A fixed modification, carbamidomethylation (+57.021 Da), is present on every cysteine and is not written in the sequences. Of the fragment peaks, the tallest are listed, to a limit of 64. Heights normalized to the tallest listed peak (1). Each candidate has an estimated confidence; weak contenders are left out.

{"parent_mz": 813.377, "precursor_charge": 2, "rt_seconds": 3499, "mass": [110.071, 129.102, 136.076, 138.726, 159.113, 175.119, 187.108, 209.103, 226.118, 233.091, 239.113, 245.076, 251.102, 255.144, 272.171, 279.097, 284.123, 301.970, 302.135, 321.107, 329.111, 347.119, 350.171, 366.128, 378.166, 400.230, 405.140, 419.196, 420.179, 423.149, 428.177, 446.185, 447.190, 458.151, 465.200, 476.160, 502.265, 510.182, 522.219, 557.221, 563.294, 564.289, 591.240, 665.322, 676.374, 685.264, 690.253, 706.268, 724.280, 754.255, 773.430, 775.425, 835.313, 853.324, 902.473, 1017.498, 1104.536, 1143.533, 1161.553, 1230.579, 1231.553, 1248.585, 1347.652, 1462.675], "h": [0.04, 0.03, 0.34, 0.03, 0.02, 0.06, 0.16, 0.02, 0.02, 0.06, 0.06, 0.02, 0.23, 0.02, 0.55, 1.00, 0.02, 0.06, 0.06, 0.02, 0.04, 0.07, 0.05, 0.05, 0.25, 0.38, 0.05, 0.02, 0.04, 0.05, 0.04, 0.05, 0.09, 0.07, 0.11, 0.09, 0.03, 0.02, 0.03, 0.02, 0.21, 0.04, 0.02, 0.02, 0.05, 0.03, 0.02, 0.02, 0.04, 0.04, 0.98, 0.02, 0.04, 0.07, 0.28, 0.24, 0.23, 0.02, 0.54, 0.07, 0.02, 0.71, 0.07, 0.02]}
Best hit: YDVSGSDEPIYQPR
Confidence in the match: 99%
Modifications: none
Share of listed intensity explained: 88%
Bonds covered: 13 of 13
Precursor neutral mass: 1624.739 Da
Assignments:
- 175.119: y(1)+
- 272.171: y(2)+
- 400.230: y(3)+
- 563.294: y(4)+
- 676.374: y(5)+
- 773.430: y(6)+
- 902.473: y(7)+
- 1017.498: y(8)+
- 1104.536: y(9)+
- 1161.553: y(10)+
- 1248.585: y(11)+
- 1347.652: y(12)+
- 1462.675: y(13)+
- 279.097: b(2)+
- 378.166: b(3)+
- 465.200: b(4)+
- 522.219: b(5)+
- 724.280: b(7)+
- 853.324: b(8)+
- 255.144: y(2)-NH3+
- 1143.533: y(10)-H2O+
- 1230.579: y(11)-H2O+
- 1231.553: y(11)-NH3+
- 665.322: y(12)-H2O++
- 447.190: b(4)-H2O+
- 591.240: b(6)-H2O+
- 706.268: b(7)-H2O+
- 835.313: b(8)-H2O+
- 251.102: a(2)+
- 350.171: a(3)+
- 159.113: VS-CO internal
- 187.108: VS internal
- 226.118: QP internal
- 245.076: DE internal
- 284.123: DVS-H2O internal
- 302.135: DVS internal
- 347.119: SGSD internal
- 502.265: PIYQ internal
- 136.076: Y immonium

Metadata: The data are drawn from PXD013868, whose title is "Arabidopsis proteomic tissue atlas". This sample is of Arabidopsis thaliana origin. Peptides were generated by digestion with trypsin. The peptide ions were fragmented by HCD; the mass spectrometer was Q Exactive HF.